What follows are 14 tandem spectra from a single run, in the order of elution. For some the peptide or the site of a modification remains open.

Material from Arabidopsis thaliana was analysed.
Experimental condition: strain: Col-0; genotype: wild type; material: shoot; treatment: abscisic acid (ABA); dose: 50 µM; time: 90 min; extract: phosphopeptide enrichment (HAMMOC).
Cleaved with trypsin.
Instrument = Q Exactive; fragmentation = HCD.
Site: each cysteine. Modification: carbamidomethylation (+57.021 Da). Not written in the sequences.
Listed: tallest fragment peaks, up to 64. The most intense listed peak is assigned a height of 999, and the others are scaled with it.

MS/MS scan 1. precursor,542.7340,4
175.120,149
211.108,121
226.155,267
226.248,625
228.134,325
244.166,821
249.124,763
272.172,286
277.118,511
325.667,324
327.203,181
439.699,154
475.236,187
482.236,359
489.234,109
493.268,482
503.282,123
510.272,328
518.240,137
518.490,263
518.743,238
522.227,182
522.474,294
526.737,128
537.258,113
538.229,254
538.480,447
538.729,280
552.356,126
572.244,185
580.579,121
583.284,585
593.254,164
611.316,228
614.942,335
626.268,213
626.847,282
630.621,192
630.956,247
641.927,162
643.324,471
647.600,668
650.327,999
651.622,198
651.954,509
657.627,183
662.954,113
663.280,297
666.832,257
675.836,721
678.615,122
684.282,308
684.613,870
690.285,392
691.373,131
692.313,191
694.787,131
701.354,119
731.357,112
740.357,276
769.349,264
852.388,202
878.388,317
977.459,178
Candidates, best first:
#1 VQNS[Phospho]HDVYKM[Oxidation]TGETGSYR	low
#2 VQNSHDVY[Phospho]KM[Oxidation]TGETGSYR	very low
#3 VQNSHDVYKM[Oxidation]T[Phospho]GETGSYR	very low
These differ only in where the modification sits.
Fragment assignments for the leading candidate:
- 175.12: y1
- 211.11: b2-NH3
- 228.13: b2
- 482.24: y4
- 518.24: prec-H3PO4++++
- 518.49: prec-H3PO4++++ iso1
- 518.74: prec-H3PO4++++ iso2
- 526.74: prec-CH4SO++++
- 538.23: prec-H2O++++
- 538.48: prec-NH3++++
- 538.73: prec-NH3++++ iso1
- 583.28: y5
- 647.60: y16+++
- 663.28: b6-H3PO4
- 690.29: y17+++
- 769.35: y7
- 852.39: y8-H2O

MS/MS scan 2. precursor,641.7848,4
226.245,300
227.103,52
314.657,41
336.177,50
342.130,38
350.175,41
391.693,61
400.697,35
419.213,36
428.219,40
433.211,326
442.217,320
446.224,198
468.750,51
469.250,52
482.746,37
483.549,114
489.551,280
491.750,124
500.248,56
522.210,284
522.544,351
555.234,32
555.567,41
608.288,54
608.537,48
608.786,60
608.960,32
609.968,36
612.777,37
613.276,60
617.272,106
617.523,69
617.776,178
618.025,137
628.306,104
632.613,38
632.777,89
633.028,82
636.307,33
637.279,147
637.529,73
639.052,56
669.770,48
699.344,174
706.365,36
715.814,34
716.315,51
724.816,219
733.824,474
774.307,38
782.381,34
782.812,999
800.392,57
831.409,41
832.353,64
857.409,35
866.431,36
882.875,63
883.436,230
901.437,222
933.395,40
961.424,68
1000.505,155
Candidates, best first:
#1 ERVDQATTVPEDESS[Phospho]EHKPSDK	low
#2 ERVDQATTVPEDES[Phospho]SEHKPSDK	low
These differ only in where the modification sits.
Fragment assignments for the leading candidate:
- 227.10: PE internal
- 314.66: b5++
- 342.13: PED internal
- 350.18: b6++
- 391.69: b7-H2O++
- 400.70: b7++
- 428.22: y4-H2O
- 442.22: b8-H2O++
- 446.22: y4
- 491.75: b9-H2O++
- 500.25: b4
- 522.21: y13+++
- 522.54: y13+++ iso1
- 555.23: y14+++
- 555.57: y14+++ iso1
- 628.31: b5
- 637.28: prec-H2O++++
- 637.53: prec-NH3++++
- 669.77: y11++
- 699.34: b6
- 733.82: y13-H3PO4++
- 774.31: y13-NH3++
- 782.38: b7-H2O
- 782.81: y13++
- 800.39: b7
- 832.35: y14++
- 882.88: y15++
- 883.44: b8-H2O
- 901.44: b8
- 933.40: y16++
- 1000.51: b9

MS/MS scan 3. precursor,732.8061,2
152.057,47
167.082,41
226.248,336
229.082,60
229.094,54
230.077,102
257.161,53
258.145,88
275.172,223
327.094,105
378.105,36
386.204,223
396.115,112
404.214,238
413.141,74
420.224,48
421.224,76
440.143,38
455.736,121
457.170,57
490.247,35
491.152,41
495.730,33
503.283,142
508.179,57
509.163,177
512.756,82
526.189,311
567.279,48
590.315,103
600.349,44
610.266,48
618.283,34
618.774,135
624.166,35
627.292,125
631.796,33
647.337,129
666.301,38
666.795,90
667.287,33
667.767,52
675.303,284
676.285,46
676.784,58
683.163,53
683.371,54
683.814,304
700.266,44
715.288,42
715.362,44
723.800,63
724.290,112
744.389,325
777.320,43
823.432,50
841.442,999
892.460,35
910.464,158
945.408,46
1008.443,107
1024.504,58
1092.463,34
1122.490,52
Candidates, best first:
#1 [Acetyl]-ADNNS[Phospho]PPGSVEQK	high
Fragment assignments:
- 229.08: b2
- 229.09: NN internal
- 230.08: DN internal
- 257.16: y2-H2O
- 258.15: y2-NH3
- 275.17: y2
- 386.20: y3-H2O
- 404.21: y3
- 421.22: y8++
- 440.14: b4-NH3
- 455.74: y9-H3PO4++
- 457.17: b4
- 503.28: y4
- 512.76: y10-H3PO4++
- 526.19: b5-H3PO4
- 567.28: PPGSVE internal
- 590.32: y5
- 624.17: b5
- 627.29: y12-H3PO4++
- 647.34: y6
- 667.77: y12-NH3++
- 676.29: y12++
- 676.78: y12++ iso1
- 683.81: prec-H3PO4++
- 723.80: prec-H2O++
- 724.29: prec-NH3++
- 744.39: y7
- 777.32: b8-H3PO4
- 823.43: y8-H2O
- 841.44: y8
- 910.46: y9-H3PO4
- 1008.44: y9
- 1024.50: y10-H3PO4
- 1092.46: b11-H3PO4
- 1122.49: y10

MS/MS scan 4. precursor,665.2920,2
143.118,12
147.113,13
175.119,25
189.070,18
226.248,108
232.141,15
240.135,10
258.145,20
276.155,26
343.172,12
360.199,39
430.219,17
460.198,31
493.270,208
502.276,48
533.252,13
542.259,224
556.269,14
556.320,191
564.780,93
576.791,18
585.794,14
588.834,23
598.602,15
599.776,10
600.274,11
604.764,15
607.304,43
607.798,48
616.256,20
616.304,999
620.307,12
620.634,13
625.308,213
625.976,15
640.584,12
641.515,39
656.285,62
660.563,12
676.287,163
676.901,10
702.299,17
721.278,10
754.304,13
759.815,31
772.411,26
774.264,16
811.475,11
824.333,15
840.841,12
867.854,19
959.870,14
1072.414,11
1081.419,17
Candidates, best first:
#1 MDGRFS[Phospho]PVGAGR	high
Fragment assignments:
- 175.12: y1
- 232.14: y2
- 343.17: y4-NH3
- 360.20: y4
- 460.20: b4
- 493.27: y10-H3PO4++
- 533.25: y10-H2O++
- 542.26: y10++
- 556.32: y6
- 599.78: y11++
- 600.27: y11++ iso1
- 616.30: prec-H3PO4++
- 656.29: prec-H2O++
- 676.29: b6-H3PO4
- 772.41: y8-H3PO4
- 774.26: b6
- 1081.42: b10-NH3

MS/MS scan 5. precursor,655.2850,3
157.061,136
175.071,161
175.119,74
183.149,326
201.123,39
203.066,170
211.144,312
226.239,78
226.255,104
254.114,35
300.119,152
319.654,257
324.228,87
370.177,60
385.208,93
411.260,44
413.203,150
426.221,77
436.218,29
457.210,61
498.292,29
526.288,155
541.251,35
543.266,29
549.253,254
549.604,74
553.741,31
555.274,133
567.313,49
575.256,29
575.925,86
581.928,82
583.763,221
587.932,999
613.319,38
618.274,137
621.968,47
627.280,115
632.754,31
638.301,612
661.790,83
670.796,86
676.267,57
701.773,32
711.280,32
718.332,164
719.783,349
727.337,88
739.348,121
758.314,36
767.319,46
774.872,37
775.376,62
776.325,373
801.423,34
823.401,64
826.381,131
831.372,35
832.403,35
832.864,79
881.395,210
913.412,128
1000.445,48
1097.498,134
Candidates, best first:
#1 SDPLLSSS[Phospho]PSSSTPDNHR	high
Fragment assignments:
- 175.07: a2
- 175.12: y1
- 183.15: PL-CO internal
- 201.12: LS internal
- 203.07: b2
- 211.14: PL internal
- 300.12: b3
- 319.65: y5++
- 324.23: PLL internal
- 370.18: y6++
- 385.21: a4
- 411.26: PLLS internal
- 413.20: b4
- 426.22: y3
- 457.21: y8++
- 498.29: a5
- 526.29: b5
- 541.25: y4
- 549.25: y10++
- 583.76: y11-H3PO4++
- 587.93: y16+++
- 613.32: b6
- 627.28: y12-H3PO4++
- 632.75: y11++
- 638.30: y5
- 670.80: y13-H3PO4++
- 676.27: y12++
- 719.78: y13++
- 727.34: y14-H3PO4++
- 739.35: y6
- 767.32: y14-H2O++
- 776.33: y14++
- 826.38: y7
- 832.40: y16-H3PO4++
- 832.86: y15++
- 881.40: y16++
- 913.41: y8
- 1000.45: y9
- 1097.50: y10

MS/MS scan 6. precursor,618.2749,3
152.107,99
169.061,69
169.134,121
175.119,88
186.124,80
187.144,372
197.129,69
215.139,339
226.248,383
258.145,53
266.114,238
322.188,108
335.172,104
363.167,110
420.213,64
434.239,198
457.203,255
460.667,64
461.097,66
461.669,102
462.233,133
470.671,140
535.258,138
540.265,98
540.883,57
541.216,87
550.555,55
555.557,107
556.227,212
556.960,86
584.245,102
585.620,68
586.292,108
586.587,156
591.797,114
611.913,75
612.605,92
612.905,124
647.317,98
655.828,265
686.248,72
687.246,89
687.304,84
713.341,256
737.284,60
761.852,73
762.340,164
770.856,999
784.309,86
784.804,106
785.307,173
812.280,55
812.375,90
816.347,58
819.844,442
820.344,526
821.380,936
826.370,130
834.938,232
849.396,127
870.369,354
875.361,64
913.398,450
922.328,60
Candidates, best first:
#1 LTDDQITEYRES[Phospho]FR	fairly high
#2 LTDDQIT[Phospho]EYRESFR	very low
These differ only in where the modification sits.
Fragment assignments for the leading candidate:
- 175.12: y1
- 187.14: a2
- 197.13: b2-H2O
- 215.14: b2
- 322.19: y2
- 420.21: y6-H3PO4++
- 535.26: y8-H3PO4++
- 556.23: b5-NH3
- 584.25: y8++
- 585.62: prec-H3PO4+++
- 591.80: y9-H3PO4++
- 612.61: prec-NH3+++
- 655.83: y10-H3PO4++
- 713.34: y11-H3PO4++
- 770.86: y12-H3PO4++
- 819.84: y12++
- 820.34: y12++ iso1
- 821.38: y13-H3PO4++
- 870.37: y13++

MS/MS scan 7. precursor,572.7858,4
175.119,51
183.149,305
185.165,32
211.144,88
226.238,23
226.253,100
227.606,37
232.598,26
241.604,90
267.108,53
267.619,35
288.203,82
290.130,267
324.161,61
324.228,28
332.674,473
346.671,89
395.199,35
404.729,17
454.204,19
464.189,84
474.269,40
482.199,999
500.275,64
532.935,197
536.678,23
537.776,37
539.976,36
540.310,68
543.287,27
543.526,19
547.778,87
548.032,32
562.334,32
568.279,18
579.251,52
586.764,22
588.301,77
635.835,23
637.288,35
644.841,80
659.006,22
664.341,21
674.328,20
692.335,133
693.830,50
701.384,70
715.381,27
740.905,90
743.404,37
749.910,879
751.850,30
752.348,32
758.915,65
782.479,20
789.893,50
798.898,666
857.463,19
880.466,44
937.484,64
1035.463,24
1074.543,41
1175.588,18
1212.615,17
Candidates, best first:
#1 HESQPIPLLTHGHTVS[Phospho]GEIR	medium
#2 HESQPIPLLTHGHT[Phospho]VSGEIR	very low
These differ only in where the modification sits.
Fragment assignments for the leading candidate:
- 175.12: y1
- 183.15: PI-CO internal
- 211.14: PI internal
- 232.60: b4-H2O++
- 241.60: b4++
- 267.11: b2
- 288.20: y2
- 290.13: b5++
- 324.23: IPL internal
- 346.67: b6++
- 395.20: b7++
- 454.20: a4
- 464.19: b4-H2O
- 474.27: y4
- 482.20: b4
- 532.94: y14+++
- 537.78: y10-H3PO4++
- 543.29: y5-H3PO4
- 562.33: PLLTH internal
- 568.28: prec-H2O++++
- 579.25: b5
- 586.76: y10++
- 588.30: y11-H3PO4++
- 637.29: y11++
- 644.84: y12-H3PO4++
- 664.34: a6
- 674.33: b6-H2O
- 692.34: b6
- 693.83: y12++
- 701.38: y13-H3PO4++
- 743.40: y7-H3PO4
- 749.91: y14-H3PO4++
- 789.89: y14-H2O++
- 798.90: y14++
- 880.47: y8-H3PO4
- 937.48: y9-H3PO4
- 1035.46: y9
- 1074.54: y10-H3PO4
- 1175.59: y11-H3PO4

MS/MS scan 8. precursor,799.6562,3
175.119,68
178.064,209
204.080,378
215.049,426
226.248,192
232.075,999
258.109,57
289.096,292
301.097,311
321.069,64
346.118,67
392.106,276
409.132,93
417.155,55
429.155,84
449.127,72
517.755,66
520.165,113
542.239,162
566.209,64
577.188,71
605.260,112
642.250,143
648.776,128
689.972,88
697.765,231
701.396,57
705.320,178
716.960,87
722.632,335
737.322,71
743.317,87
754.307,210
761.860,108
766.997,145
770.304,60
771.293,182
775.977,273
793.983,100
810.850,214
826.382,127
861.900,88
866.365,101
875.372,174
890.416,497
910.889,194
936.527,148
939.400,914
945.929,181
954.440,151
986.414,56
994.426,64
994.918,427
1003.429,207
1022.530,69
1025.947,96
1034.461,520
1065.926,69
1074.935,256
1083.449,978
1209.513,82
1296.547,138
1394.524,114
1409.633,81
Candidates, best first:
#1 ACCQGAEILSGS[Phospho]PSKEFCCR	high
Fragment assignments:
- 175.12: y1
- 204.08: a2
- 232.08: b2
- 258.11: GAE internal
- 289.10: CQ internal
- 321.07: CC internal
- 346.12: CQG internal
- 392.11: b3
- 417.16: CQGA internal
- 449.13: CCQ internal
- 520.17: b4
- 542.24: y8++
- 577.19: b5
- 605.26: y10-H3PO4++
- 642.25: y4
- 648.78: y11-H3PO4++
- 697.77: y11++
- 705.32: y12-H3PO4++
- 722.63: y18+++
- 754.31: y12++
- 761.86: y13-H3PO4++
- 767.00: prec-H3PO4+++
- 771.29: y5
- 775.98: y19+++
- 793.98: prec-NH3+++
- 810.85: y13++
- 826.38: y14-H3PO4++
- 861.90: y15-H3PO4++
- 866.37: y14-H2O++
- 875.37: y14++
- 890.42: y16-H3PO4++
- 910.89: y15++
- 939.40: y16++
- 954.44: y17-H3PO4++
- 986.41: y7
- 994.43: y17-H2O++
- 994.92: y17-NH3++
- 1003.43: b9
- 1034.46: y18-H3PO4++
- 1074.94: y18-NH3++
- 1083.45: y18++
- 1209.51: y10-H3PO4
- 1296.55: y11-H3PO4
- 1394.52: y11
- 1409.63: y12-H3PO4

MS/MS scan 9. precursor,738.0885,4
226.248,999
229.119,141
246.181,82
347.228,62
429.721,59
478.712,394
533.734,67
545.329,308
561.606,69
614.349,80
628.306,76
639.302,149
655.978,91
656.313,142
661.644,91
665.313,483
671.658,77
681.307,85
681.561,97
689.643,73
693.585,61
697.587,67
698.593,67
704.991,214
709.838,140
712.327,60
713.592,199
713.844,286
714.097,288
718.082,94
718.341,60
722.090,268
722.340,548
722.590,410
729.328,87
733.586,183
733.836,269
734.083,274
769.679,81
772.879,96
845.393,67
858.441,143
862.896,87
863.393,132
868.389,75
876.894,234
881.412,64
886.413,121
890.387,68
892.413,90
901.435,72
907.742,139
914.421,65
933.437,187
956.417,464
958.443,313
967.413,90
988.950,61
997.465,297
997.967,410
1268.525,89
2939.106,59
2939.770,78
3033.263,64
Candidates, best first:
#1 DLSM[Oxidation]NKFDWDHPLHLQPM[Oxidation]S[Phospho]PTTVK	fairly high
Fragment assignments:
- 229.12: b2
- 246.18: y2
- 347.23: y3
- 429.72: y8-H3PO4++
- 478.71: y8++
- 533.73: y9-H2O++
- 545.33: y5
- 614.35: y6-H3PO4
- 661.64: y16+++
- 665.31: b16+++
- 712.33: y6
- 713.59: prec-H3PO4++++
- 713.84: prec-H3PO4++++ iso1
- 714.10: prec-H3PO4++++ iso2
- 722.09: prec-CH4SO++++
- 722.34: prec-CH4SO++++ iso1
- 722.59: prec-CH4SO++++ iso2
- 733.59: prec-H2O++++
- 733.84: prec-NH3++++
- 734.08: prec-NH3++++ iso1
- 772.88: y13++
- 858.44: y8-H3PO4
- 876.89: b14++
- 892.41: y8-CH4SO
- 907.74: y22+++
- 933.44: b15++
- 956.42: y8
- 967.41: b8
- 988.95: b16-NH3++
- 997.47: b16++
- 997.97: b16++ iso1
- 1268.53: b10

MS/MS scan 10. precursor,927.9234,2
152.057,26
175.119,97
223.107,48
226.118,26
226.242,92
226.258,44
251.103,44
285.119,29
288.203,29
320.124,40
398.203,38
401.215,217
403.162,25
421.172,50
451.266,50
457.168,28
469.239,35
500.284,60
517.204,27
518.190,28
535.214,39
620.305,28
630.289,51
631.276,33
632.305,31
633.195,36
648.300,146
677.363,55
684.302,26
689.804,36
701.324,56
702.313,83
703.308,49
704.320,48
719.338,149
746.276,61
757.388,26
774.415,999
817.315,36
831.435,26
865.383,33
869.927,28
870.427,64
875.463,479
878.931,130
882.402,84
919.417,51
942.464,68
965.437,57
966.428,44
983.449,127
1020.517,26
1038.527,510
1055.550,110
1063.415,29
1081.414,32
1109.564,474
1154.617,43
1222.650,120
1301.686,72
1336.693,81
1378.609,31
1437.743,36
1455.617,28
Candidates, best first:
#1 SYS[Phospho]TNLAYTPPEYLR	fairly high
#2 S[Phospho]YSTNLAYTPPEYLR	very low
These differ only in where the modification sits.
Fragment assignments for the leading candidate:
- 175.12: y1
- 223.11: a2
- 251.10: b2
- 288.20: y2
- 320.12: b3-H3PO4
- 421.17: b4-H3PO4
- 451.27: y3
- 535.21: b5-H3PO4
- 633.20: b5
- 648.30: b6-H3PO4
- 677.36: y5
- 719.34: b7-H3PO4
- 746.28: b6
- 757.39: y6-NH3
- 774.42: y6
- 817.32: b7
- 875.46: y7
- 878.93: prec-H3PO4++
- 882.40: b8-H3PO4
- 983.45: b9-H3PO4
- 1020.52: y8-H2O
- 1038.53: y8
- 1063.42: b9-H2O
- 1109.56: y9
- 1222.65: y10
- 1336.69: y11
- 1437.74: y12

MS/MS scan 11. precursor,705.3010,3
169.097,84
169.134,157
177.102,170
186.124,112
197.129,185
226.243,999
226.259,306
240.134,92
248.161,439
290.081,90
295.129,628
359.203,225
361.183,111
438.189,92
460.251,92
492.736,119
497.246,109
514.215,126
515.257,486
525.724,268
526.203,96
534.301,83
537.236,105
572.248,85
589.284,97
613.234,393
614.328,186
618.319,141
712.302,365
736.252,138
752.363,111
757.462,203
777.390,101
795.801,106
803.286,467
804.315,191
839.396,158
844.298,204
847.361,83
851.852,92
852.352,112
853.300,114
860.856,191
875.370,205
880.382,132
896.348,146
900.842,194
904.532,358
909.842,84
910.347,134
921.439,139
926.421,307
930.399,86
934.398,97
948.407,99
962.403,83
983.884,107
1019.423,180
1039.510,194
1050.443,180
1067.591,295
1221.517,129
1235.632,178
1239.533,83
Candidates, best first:
#1 GFGNNVEETFGSYVSS[Phospho]PSR	fairly high
Fragment assignments:
- 177.10: a2
- 359.20: y3
- 438.19: y7++
- 515.26: y5-H3PO4
- 526.20: y4
- 572.25: b6-NH3
- 589.28: b6
- 613.23: y5
- 614.33: y6-H3PO4
- 712.30: y6
- 777.39: y7-H3PO4
- 847.36: b8
- 860.86: y15-H2O++
- 875.37: y7
- 921.44: y9-H3PO4
- 930.40: b9-H2O
- 948.41: b9
- 962.40: y8
- 1019.42: y9
- 1221.52: b12-H2O
- 1239.53: b12

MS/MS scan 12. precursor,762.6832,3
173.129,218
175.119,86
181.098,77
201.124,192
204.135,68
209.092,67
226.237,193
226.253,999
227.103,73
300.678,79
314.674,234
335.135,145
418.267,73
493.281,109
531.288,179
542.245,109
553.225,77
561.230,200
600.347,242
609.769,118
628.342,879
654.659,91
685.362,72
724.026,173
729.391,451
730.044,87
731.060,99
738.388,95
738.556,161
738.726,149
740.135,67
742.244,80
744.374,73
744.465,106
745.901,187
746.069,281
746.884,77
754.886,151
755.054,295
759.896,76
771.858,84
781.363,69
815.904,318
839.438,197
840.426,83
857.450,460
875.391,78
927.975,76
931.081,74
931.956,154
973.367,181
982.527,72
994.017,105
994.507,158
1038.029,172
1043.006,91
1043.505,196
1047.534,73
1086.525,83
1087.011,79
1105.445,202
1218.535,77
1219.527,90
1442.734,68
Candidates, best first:
#1 [Gln->pyro-Glu]-QPGS[Phospho]PETNVDDLLQTPPATSR	high
Fragment assignments:
- 175.12: y1
- 181.10: a2
- 209.09: b2
- 314.67: y6++
- 335.14: b4-H3PO4
- 531.29: y5
- 561.23: b6-H3PO4
- 628.34: y6
- 729.39: y7
- 742.24: b7-H2O
- 754.89: y14-H2O++
- 839.44: y8-H2O
- 840.43: y8-NH3
- 857.45: y8
- 875.39: b9-H3PO4
- 973.37: b9
- 1105.45: b11-H3PO4
- 1218.54: b12-H3PO4

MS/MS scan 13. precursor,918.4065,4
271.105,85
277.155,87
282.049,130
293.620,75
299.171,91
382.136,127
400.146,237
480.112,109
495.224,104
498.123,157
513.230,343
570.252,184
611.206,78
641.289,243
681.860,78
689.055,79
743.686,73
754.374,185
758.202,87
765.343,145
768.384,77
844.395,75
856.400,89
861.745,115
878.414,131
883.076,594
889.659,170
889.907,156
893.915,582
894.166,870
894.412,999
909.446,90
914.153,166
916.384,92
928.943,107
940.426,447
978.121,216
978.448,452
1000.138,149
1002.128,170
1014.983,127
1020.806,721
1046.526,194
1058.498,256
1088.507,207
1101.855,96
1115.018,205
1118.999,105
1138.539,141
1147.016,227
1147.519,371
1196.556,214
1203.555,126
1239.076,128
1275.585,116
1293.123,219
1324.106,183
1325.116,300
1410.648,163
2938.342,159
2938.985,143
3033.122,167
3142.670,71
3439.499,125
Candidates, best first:
#1 S[Phospho]NSELGAIGDPSAVGPMHDQM[Oxidation]HNLQM[Oxidation]LEAAFYK	medium
#2 SNS[Phospho]ELGAIGDPSAVGPMHDQM[Oxidation]HNLQM[Oxidation]LEAAFYK	very low
#3 S[Phospho]NSELGAIGDPSAVGPM[Oxidation]HDQMHNLQM[Oxidation]LEAAFYK	very low
These differ only in where the modification sits.
Fragment assignments for the leading candidate:
- 271.11: b3-H3PO4
- 282.05: b2
- 299.17: GAIG internal
- 400.15: b4-H3PO4
- 480.11: b4-H2O
- 498.12: b4
- 513.23: b5-H3PO4
- 570.25: b6-H3PO4
- 611.21: b5
- 641.29: b7-H3PO4
- 754.37: b8-H3PO4
- 878.41: y14++
- 883.08: y23+++
- 893.92: prec-H3PO4++++
- 894.17: prec-H3PO4++++ iso1
- 894.41: prec-H3PO4++++ iso2
- 914.15: prec-NH3++++
- 940.43: y25+++
- 978.12: y26+++
- 978.45: y26+++ iso1
- 1020.81: y28+++
- 1058.50: y29+++
- 1115.02: y19-CH4SO++
- 1147.02: y19++
- 1147.52: y19++ iso1
- 1196.56: y20++
- 1275.59: y22++
- 1324.11: y23++

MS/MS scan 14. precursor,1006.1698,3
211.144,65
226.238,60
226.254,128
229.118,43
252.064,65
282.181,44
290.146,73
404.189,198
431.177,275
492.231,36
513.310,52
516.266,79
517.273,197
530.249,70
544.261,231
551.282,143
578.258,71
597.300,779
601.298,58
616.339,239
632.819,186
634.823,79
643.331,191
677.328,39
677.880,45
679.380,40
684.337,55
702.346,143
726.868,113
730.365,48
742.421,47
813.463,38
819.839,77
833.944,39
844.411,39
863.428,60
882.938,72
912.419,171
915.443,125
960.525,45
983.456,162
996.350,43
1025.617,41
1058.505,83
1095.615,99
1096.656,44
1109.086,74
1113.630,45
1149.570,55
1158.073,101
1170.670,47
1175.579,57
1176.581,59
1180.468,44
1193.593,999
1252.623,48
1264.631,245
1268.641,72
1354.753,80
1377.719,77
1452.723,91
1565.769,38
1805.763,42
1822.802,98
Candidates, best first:
#1 EAPVGFTPPQLDPNTPSPIFAGS[Phospho]TGGLLR	low
#2 EAPVGFTPPQLDPNTPSPIFAGST[Phospho]GGLLR	very low
These differ only in where the modification sits.
Fragment assignments for the leading candidate:
- 601.30: b6
- 634.82: y12++
- 677.88: y14-H3PO4++
- 684.34: b7-H2O
- 702.35: b7
- 726.87: y14++
- 742.42: y8-H3PO4
- 813.46: y9-H3PO4
- 833.94: y17-H3PO4++
- 882.94: y17++
- 960.53: y10-H3PO4
- 1058.51: y10
- 1109.09: y22-H3PO4++
- 1149.57: y22-NH3++
- 1158.07: y22++
- 1170.67: y12-H3PO4
- 1252.62: b12
- 1268.64: y12
- 1354.75: y14-H3PO4
- 1452.72: y14